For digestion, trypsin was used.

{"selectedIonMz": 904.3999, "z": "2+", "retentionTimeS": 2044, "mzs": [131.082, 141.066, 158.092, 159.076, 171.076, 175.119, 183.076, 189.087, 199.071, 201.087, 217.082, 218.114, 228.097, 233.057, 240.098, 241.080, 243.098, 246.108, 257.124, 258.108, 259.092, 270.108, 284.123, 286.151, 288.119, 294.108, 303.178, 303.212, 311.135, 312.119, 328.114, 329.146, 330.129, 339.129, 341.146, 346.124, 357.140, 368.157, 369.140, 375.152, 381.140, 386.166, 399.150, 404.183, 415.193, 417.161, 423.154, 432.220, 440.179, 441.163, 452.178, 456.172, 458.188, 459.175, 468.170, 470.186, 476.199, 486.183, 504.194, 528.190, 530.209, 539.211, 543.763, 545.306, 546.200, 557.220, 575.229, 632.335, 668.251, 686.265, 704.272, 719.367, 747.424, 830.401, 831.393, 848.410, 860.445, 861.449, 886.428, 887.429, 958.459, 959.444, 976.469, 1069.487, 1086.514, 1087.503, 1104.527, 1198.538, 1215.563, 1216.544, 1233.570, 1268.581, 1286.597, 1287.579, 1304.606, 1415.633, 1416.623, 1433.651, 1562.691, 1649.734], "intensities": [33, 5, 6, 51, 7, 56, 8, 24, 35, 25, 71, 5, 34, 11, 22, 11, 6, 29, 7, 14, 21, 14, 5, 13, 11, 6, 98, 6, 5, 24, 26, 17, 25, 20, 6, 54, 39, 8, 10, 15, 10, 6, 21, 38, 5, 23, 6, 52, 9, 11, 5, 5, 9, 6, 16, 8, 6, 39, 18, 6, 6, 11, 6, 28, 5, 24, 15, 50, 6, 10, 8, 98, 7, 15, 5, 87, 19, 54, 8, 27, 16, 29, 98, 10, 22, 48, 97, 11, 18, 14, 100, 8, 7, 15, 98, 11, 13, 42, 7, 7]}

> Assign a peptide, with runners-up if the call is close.
SASEEAEQQESSLEQR
Conf.: 99%
Not ruled out: none in contention

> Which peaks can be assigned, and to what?
131.082 [a2] | 141.066 [b2-H2O] | 158.092 [y1-NH3] | 159.076 [b2] | 175.119 [y1] | 183.076 [internal EA-H2O] | 189.087 [internal SE-CO] | 199.071 [internal SE-H2O] | 201.087 [internal EA] | 217.082 [internal SE] | 218.114 [a3] | 228.097 [b3-H2O] | 240.098 [internal EQ-H2O] | 241.080 [internal EE-H2O] | 246.108 [b3] | 257.124 [internal QQ] | 258.108 [internal EQ] | 259.092 [internal EE] | 270.108 [internal ASE-H2O] | 286.151 [y2-NH3] | 288.119 [internal ASE] | 303.178 [y2] | 311.135 [internal AEQ-H2O] | 312.119 [internal EEA-H2O] | 328.114 [internal SEE-H2O] | 329.146 [internal AEQ] | 330.129 [internal EEA] | 346.124 [internal SEE] | 357.140 [b4-H2O] | 368.157 [internal EQQ-H2O] | 375.152 [b4] | 386.166 [internal EQQ] | 415.193 [y3-NH3] | 417.161 [internal ASEE] | 432.220 [y3] | 458.188 [internal EAEQ] | 459.175 [internal EEAE] | 476.199 [a5] | 486.183 [b5-H2O] | 504.194 [b5] | 543.763 [y9-H2O++] | 545.306 [y4] | 557.220 [b6-H2O] | 575.229 [b6] | 632.335 [y5] | 686.265 [b7-H2O] | 704.272 [b7] | 719.367 [y6] | 830.401 [y7-H2O] | 848.410 [y7] | 958.459 [y8-H2O] | 959.444 [y8-NH3] | 976.469 [y8] | 1086.514 [y9-H2O] | 1087.503 [y9-NH3] | 1104.527 [y9] | 1215.563 [y10-H2O] | 1216.544 [y10-NH3] | 1233.570 [y10] | 1286.597 [y11-H2O] | 1287.579 [y11-NH3] | 1304.606 [y11] | 1415.633 [y12-H2O] | 1416.623 [y12-NH3] | 1433.651 [y12] | 1562.691 [y13] | 1649.734 [y14]

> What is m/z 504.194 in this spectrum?
m/z 504.194 is due to b5, that is, the first 5 residues (SASEE), charge 1+.

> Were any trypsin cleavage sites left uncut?
No.